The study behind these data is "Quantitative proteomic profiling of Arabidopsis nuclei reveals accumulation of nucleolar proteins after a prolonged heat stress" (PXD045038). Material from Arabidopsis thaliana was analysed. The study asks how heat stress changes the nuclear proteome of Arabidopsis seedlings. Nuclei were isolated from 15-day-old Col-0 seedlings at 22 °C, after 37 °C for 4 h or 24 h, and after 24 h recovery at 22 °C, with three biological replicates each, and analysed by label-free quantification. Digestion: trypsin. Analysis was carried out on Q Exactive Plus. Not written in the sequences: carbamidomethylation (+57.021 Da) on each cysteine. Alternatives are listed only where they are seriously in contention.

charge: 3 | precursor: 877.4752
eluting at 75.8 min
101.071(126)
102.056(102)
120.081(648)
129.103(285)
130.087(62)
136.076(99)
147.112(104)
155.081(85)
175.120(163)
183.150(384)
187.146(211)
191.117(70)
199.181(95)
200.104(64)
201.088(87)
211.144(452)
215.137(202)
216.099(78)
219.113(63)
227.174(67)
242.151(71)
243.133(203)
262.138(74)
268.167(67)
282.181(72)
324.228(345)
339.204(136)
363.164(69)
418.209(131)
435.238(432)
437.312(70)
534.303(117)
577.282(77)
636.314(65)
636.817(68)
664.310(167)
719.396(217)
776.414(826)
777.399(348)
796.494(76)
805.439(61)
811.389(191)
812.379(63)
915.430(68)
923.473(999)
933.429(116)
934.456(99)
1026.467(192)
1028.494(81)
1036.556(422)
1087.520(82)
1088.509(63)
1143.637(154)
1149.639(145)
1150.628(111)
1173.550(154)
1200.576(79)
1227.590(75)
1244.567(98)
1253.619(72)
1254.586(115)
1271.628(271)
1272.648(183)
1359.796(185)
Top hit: TISSGPENFPGLAPLLIFGGQVPYR
Confidence: 0.99
Formula: C123H188N30O34 | Monoisotopic mass: 2629.3904 Da | Explained intensity: 69%
Peak annotations: 923.473 y8+ | 776.414 y7+ | 120.081 Imm-F | 211.144 internal-PL | 435.238 y3+ | 1036.556 y9+ | 183.150 internal-PL-CO | 324.228 internal-PLL | 1271.628 b13+ | 719.396 y6+ | 187.146 a2+ | 215.137 b2+ | 1359.796 y12+ | 175.120 y1+ | 1149.639 y10+ | 339.204 internal-PGLA | 418.209 y3-NH3+ | 101.071 Imm-Q | 534.303 y4+ | 933.429 b9+ | 1254.586 b13-NH3+ | 102.056 Imm-E | 136.076 Imm-Y | 199.181 internal-LL-CO | 155.081 internal-GP | 1087.520 b11+ | 1200.576 b12+ | 282.181 internal-LAP | 1253.619 b13-H2O+ | 242.151 internal-GLA | 437.312 internal-PLLI | 915.430 b9-H2O+ | 227.174 internal-LL | 268.167 internal-PGL